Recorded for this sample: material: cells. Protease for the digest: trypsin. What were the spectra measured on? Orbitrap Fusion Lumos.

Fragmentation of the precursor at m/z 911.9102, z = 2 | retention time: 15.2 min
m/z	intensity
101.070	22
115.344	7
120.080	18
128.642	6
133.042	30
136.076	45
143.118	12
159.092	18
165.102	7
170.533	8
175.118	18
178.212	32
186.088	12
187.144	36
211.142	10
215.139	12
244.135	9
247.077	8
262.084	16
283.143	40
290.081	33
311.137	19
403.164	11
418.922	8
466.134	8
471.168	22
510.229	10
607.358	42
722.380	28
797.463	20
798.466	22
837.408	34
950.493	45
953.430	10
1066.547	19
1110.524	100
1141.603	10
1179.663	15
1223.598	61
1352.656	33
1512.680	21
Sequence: YFC(cam)ELC(cam)LDDTLFAR, 0.99
Chemical formula: C81H119N19O25S2
Precursor error: -0.4 ppm
Matched intensity: 71%
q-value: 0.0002
Order taken from the database: Y1-F2, T10-A13
Matched peaks: 120.08 immonium F | 133.04 immonium C(cam) | 136.08 immonium Y | 175.12 y1 | 187.14 internal TL-CO | 215.14 internal TL | 262.08 internal C(cam)E-CO | 283.14 a2 | 290.08 internal C(cam)E | 311.14 b2 | 403.16 internal C(cam)EL | 471.17 b3 | 607.36 y5 | 722.38 y6 | 837.41 y7 | 950.49 y8 | 1110.52 y9 | 1223.60 y10 | 1352.66 y11 | 1512.68 y12